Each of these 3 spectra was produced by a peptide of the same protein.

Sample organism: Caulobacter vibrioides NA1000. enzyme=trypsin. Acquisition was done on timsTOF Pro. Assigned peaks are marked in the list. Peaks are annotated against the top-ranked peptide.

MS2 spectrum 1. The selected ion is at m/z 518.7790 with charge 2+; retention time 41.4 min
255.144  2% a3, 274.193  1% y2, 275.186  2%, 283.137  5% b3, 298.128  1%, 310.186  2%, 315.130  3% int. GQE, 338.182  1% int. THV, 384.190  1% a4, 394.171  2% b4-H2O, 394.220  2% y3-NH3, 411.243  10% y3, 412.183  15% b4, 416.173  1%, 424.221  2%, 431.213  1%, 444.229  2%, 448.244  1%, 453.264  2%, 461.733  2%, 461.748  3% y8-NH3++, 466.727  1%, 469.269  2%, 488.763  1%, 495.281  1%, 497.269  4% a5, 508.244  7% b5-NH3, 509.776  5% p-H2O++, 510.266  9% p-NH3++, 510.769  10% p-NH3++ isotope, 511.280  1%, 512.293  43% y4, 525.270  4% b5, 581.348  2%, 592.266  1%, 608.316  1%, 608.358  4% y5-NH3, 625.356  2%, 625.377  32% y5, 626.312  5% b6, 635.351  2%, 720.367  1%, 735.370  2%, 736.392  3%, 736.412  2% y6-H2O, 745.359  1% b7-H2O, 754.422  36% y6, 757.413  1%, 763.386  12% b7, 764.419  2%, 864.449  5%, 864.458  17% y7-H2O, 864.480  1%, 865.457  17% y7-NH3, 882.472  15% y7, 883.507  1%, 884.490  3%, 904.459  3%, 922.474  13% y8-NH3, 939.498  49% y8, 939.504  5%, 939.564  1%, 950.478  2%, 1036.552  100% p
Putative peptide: PGQEITHVR
P(correct): 99%
Runners-up: none

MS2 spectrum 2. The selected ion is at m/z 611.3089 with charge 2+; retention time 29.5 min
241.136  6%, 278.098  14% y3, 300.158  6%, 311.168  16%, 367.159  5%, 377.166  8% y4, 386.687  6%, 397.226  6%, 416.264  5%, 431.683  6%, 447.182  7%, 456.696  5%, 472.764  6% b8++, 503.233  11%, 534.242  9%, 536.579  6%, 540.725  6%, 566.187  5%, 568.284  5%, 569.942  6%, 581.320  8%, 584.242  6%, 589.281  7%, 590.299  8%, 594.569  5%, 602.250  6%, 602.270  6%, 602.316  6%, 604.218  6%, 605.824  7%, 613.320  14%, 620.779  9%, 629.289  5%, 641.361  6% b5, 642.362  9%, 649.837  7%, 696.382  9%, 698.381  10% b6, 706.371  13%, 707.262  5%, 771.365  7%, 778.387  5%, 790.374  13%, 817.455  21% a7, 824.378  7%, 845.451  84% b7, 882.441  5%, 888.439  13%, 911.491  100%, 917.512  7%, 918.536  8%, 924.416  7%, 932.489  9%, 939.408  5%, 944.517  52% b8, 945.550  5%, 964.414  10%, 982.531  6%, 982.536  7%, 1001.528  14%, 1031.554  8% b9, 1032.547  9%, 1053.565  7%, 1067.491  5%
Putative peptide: LLREEGFVSDG
P(correct): 99%
Runners-up: none

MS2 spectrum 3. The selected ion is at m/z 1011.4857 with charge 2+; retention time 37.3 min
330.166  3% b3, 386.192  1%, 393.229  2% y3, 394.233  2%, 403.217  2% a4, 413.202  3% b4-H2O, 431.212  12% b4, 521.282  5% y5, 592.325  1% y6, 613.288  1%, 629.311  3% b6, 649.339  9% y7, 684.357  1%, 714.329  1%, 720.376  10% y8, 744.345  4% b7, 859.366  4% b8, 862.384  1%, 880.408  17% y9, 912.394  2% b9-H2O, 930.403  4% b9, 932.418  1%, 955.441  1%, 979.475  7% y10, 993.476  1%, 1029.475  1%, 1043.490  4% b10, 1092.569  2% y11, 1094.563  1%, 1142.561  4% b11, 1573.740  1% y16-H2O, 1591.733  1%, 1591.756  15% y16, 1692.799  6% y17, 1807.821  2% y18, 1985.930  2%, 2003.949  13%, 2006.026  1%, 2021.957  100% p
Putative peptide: LTDTPTDDALVC(cam)AGAGAAFR
P(correct): 99%
Runners-up: none

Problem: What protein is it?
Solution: Arginine N-succinyltransferase, beta chain (CCNA_00617, A0A0H3C7E0).

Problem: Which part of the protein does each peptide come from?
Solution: LLREEGFVSDG (250-260), LTDTPTDDALVCAGAGAAFR (292-311), PGQEITHVR (338-346).

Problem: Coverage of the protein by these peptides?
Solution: That is 40 of 347 residues, so 12%.